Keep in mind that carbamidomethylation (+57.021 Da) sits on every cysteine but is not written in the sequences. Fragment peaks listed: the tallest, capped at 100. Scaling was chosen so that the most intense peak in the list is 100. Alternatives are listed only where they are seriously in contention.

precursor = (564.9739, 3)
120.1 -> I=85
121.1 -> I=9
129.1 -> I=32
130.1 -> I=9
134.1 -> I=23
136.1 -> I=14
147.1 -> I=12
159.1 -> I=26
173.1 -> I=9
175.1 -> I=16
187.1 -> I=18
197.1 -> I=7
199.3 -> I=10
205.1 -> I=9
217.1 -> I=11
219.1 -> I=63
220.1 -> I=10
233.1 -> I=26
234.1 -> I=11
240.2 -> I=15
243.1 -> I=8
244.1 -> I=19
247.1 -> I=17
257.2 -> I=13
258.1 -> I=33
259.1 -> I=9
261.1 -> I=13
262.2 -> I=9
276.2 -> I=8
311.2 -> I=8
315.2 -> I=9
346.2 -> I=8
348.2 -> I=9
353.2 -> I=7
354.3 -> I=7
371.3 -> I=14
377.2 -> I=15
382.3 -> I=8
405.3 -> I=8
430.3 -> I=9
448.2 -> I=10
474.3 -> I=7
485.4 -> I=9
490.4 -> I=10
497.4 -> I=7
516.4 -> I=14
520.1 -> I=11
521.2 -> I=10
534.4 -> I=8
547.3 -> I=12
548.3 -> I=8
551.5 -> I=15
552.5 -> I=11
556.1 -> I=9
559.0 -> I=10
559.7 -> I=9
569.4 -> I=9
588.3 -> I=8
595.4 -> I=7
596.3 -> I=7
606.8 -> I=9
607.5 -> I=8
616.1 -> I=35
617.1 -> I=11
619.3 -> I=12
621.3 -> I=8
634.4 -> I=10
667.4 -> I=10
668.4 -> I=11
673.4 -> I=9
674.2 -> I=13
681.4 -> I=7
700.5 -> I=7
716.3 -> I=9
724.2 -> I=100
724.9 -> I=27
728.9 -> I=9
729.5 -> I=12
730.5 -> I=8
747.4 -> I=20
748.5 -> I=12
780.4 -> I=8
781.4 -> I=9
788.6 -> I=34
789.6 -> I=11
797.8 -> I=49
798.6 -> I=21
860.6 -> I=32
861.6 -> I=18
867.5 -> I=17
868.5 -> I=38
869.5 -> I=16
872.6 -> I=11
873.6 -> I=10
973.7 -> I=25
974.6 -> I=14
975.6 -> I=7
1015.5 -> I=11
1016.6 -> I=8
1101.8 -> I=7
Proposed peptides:
1. VFTDEKLIQELTEK, probability 99%
Molecular formula: C76H125N17O26 | Error: +1.0 ppm | Explained intensity: 42% | From protein: Uncharacterized protein (TGME49_243930, S8F712) | Protein positions: 903-916 | Precursor neutral mass: 1691.900 Da
Matched peaks:
120.1 imm(F)
129.1 y1-H2O+
147.1 y1+
219.1 a2+
247.1 b2+
276.2 y2+
348.2 b3+
377.2 y3+
490.4 y4+
551.5 y9++
616.1 y10++
619.3 y5+
673.4 y11++
700.5 b12-H2O++
724.2 y12++
747.4 y6+
748.5 y6+ M+1
788.6 y13-H2O++
797.8 y13++
860.6 y7+
861.6 y7+ M+1
973.7 y8+
974.6 y8+ M+1
1101.8 y9+

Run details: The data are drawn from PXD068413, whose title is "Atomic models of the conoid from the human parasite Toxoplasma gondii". Species of origin: Toxoplasma gondii. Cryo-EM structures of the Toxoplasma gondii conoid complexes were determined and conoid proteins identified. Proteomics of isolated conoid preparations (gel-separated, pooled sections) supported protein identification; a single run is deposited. The proteins had been digested by trypsin. Recorded on Orbitrap Eclipse. MS2 resolution: low (0.5 m/z tolerance).